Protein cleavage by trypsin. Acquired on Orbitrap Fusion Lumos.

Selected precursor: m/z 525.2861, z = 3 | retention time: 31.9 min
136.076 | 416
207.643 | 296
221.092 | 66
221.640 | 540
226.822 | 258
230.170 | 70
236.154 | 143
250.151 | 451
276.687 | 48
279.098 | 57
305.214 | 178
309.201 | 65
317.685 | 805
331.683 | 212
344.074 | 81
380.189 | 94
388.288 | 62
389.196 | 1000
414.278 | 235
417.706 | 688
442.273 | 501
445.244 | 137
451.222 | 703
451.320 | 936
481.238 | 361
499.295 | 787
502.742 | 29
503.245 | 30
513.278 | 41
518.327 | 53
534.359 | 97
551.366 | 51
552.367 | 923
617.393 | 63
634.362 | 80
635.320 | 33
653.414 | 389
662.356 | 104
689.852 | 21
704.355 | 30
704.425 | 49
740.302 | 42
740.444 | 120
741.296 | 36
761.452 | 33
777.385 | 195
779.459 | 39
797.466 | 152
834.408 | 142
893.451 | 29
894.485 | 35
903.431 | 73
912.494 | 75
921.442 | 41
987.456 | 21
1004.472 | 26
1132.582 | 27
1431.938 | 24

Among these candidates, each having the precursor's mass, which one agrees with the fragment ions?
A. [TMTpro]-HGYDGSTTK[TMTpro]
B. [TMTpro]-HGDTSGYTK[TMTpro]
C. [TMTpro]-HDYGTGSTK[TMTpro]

[TMTpro]-HGYDGSTTK[TMTpro], listed as A.

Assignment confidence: 99%
Fragment matches:
| m/z | ion |
|---|---|
| 136.076 | Imm-Y |
| 221.092 | int(GY) |
| 221.640 | b1^2 |
| 250.151 | b2^2 |
| 276.687 | y2^2 |
| 279.098 | int(YD) |
| 305.214 | cleaved tag |
| 331.683 | b3^2 |
| 380.189 | b4-H2O^2 |
| 389.196 | b4^2 |
| 414.278 | a1 |
| 417.706 | b5^2 |
| 442.273 | b1 |
| 451.320 | y1 |
| 499.295 | b2 |
| 502.742 | b7-H2O^2 |
| 503.245 | b7-H2O^2 iso1 |
| 534.359 | y2-H2O |
| 552.367 | y2 |
| 634.362 | a3 |
| 653.414 | y3 |
| 662.356 | b3 |
| 740.444 | y4 |
| 777.385 | b4 |
| 779.459 | y5-H2O |
| 797.466 | y5 |
| 834.408 | b5 |
| 894.485 | y6-H2O |
| 903.431 | b6-H2O |
| 912.494 | y6 |
| 921.442 | b6 |
| 1004.472 | b7-H2O |
| 1132.582 | y8 |